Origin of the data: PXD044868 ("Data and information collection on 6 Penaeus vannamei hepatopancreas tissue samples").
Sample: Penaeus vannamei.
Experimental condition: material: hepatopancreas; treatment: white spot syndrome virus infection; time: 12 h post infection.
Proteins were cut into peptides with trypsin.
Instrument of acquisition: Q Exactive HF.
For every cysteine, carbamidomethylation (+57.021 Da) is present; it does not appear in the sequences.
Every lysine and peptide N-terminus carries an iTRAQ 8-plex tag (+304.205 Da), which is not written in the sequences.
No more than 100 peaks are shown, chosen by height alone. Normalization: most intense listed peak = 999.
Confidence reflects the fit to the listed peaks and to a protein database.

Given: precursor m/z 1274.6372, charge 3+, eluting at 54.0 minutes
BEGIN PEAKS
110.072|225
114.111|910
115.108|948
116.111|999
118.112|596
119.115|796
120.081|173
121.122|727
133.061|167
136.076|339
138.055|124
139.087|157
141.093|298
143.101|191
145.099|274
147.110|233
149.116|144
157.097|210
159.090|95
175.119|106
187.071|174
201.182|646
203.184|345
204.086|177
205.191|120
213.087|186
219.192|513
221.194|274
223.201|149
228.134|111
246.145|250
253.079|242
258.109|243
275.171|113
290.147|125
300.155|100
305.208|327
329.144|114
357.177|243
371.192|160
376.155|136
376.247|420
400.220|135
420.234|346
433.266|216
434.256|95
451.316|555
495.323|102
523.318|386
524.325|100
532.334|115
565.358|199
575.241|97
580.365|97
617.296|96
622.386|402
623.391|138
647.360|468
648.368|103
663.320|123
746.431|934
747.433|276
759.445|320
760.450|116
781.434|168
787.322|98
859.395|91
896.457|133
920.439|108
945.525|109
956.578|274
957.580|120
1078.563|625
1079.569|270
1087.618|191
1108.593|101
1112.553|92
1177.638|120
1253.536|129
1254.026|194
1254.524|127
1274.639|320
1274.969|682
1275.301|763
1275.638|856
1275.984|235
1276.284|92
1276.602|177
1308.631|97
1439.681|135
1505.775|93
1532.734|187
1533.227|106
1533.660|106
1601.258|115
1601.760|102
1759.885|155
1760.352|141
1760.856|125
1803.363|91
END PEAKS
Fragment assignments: 110.072: immonium H, 114.111: tag reporter, 115.108: tag reporter, 116.111: tag reporter, 118.112: tag reporter, 119.115: tag reporter, 121.122: tag reporter, 136.076: immonium Y, 159.090: immonium W, 300.155: internal DLA, 371.192: internal DLAA, 376.247: b1, 451.316: y1, 495.323: a2, 523.318: b2, 524.325: b2 M+1, 580.365: y2, 622.386: b3, 623.391: b3 M+1, 759.445: b4, 760.450: b4 M+1, 920.439: b13^2, 945.525: b5, 1108.593: b6, 1112.553: y17-NH3^2, 1274.639: precursor^3, 1274.969: precursor^3 M+1, 1275.301: precursor^3 M+2, 1275.638: precursor^3 M+3
Peptide: AFVHWYVGEGMEEGEFTEAREDLAALEK (90%)
PTMs: only the fixed ones
Share of listed intensity explained: 45%
Bond coverage: 9 of 27
Neutral mass: 3820.890 Da